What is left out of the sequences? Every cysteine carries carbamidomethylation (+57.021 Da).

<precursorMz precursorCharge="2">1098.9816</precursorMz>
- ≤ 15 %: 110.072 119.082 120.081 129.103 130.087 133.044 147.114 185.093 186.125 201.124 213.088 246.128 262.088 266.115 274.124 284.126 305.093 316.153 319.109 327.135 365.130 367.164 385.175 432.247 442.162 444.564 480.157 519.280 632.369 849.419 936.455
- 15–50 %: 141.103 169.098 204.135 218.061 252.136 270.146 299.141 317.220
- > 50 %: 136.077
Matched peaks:
120.081 → imm F
129.103 → y1-H2O
130.087 → y1-NH3
133.044 → imm C(cam)
136.077 → imm Y
141.103 → internal PA-CO
147.114 → y1
169.098 → internal PA
185.093 → internal DP-CO
186.125 → y2-H2O
201.124 → internal LS
204.135 → y2
213.088 → internal DP
218.061 → internal CG
246.128 → internal CL-CO
252.136 → internal PAT-H2O
262.088 → internal TC
270.146 → internal PAT
274.124 → internal CL
284.126 → internal DPA
299.141 → a2
305.093 → internal SGC
316.153 → internal LSD
317.220 → y3
319.109 → internal TCG
327.135 → b2
365.130 → internal CGF
385.175 → internal DPAT
432.247 → y4
442.162 → b3
480.157 → internal CGFD
519.280 → y5
632.369 → y6
849.419 → y8
936.455 → y9
Suggested sequence: YYDPATCGFDASGCLSDLGK (prob. 99%)
Mods: only the fixed ones; Elemental formula: C94H137N23O34S2; Share of listed intensity explained: 95%; Cleavages seen: 10 of 19; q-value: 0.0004; Measured neutral mass: 2195.949 Da; Order taken from the database: P4-A11, G13-C14

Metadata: The study covers Rattus norvegicus and Clonorchis sinensis. Sample conditions: time: adult stage. The digest was prepared with trypsin. MS instrument: LTQ Orbitrap Elite.